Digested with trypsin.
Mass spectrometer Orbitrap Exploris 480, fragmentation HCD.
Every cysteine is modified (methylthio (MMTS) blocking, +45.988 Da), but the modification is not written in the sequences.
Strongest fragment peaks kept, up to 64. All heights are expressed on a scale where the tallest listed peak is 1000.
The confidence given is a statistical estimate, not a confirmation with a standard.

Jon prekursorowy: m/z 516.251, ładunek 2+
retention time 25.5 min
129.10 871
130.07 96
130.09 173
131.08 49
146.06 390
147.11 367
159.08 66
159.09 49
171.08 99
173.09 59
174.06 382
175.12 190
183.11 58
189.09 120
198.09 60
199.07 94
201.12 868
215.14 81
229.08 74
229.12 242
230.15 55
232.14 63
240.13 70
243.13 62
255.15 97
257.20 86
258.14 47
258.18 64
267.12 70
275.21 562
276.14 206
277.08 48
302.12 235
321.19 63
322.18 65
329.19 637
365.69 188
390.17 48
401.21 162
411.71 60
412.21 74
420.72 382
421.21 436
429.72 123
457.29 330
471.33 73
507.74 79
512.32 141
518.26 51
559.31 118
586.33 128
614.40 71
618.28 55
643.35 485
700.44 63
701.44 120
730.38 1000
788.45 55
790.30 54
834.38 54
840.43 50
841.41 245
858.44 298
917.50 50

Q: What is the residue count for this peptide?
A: Its length is 9 residues.

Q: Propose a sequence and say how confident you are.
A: [Acetyl]-MQSGEKPGR
Match probability: 99%
Competing matches: n/a

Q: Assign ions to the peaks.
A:
  175.12 y1
  232.14 y2
  329.19 y3
  457.29 y4
  586.33 y5
  643.35 y6
  322.18 y6^2
  730.38 y7
  365.69 y7^2
  858.44 y8
  429.72 y8^2
  174.06 b1
  302.12 b2
  840.43 y8-H2O
  841.41 y8-NH3
  420.72 y8-H2O^2
  421.21 y8-NH3^2
  146.06 a1
  507.74 precursor-NH3^2
  230.15 int. EK-CO
  240.13 int. EK-H2O
  258.14 int. EK

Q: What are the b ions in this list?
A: b1 and b2.